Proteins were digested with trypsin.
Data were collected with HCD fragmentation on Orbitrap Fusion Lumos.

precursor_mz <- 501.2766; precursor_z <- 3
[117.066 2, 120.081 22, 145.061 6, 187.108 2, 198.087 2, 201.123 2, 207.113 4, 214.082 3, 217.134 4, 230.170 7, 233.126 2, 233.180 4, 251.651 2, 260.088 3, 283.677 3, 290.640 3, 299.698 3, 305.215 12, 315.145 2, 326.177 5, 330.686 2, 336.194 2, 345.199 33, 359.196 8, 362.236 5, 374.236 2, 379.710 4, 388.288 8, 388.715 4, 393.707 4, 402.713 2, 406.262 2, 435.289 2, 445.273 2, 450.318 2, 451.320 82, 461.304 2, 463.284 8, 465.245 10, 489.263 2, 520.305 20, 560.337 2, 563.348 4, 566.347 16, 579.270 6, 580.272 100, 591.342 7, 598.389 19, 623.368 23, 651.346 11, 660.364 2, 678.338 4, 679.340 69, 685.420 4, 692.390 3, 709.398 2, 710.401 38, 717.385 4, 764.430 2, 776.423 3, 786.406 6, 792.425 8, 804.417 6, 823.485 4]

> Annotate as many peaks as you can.
117.07 is int SG-CO | 145.06 is int SG | 201.12 is int IS | 260.09 is int SGD | 283.68 is y2(2+) | 305.22 is tag ion | 451.32 is y1 | 465.25 is b1 | 566.35 is y2 | 580.27 is b2 | 623.37 is y3 | 651.35 is a3 | 679.34 is b3 | 692.39 is y4-H2O | 710.40 is y4 | 764.43 is a4 | 792.43 is b4 | 823.49 is y5

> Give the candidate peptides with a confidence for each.
(+304.21)-C(+57.02)DVISGDK(+304.21), near certain